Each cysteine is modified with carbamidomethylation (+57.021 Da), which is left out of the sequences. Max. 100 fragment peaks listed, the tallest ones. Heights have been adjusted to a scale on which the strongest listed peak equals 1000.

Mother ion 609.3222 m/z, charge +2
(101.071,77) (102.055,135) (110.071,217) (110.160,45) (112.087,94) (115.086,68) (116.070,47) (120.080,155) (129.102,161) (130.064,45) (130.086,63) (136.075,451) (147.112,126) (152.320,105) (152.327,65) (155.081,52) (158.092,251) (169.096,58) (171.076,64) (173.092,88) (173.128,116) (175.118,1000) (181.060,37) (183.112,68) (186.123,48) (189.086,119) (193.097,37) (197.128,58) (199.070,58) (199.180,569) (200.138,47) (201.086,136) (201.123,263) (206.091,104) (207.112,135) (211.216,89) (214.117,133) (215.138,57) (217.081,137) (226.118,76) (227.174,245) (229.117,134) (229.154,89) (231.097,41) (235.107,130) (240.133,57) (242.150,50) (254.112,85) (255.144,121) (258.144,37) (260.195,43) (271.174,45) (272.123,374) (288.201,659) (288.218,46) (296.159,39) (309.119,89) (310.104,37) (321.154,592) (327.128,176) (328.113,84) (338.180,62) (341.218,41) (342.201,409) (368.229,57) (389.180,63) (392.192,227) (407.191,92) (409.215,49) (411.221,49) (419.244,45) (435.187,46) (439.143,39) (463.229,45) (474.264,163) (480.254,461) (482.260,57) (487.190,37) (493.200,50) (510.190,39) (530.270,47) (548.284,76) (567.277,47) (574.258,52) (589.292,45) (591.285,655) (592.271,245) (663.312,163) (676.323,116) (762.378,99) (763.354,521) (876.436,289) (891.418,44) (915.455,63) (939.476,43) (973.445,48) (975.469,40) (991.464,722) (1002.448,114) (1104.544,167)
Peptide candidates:
1. ILDISSDADLR [high, 99%]
Modifications: none; Mass error: -0.1 ppm; Explained intensity: 37%
Peak assignments:
imm. R-17	112.087
y1-17	158.092
y1	175.118
a2	199.180
b2	227.174
y2-17	271.174
y2	288.201
b3	342.201
y4	474.264
y5	589.292
y6	676.323
y7	763.354
y8	876.436
y9-18	973.445
y9	991.464
y10	1104.544

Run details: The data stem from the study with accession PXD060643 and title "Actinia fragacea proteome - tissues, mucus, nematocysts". Organism(s): Actinia fragacea. Experimental condition: extract: SDT buffer protein extract, trypsin digest. Cleavage enzyme: trypsin. Instrument: Q Exactive HF (fragmentation by HCD).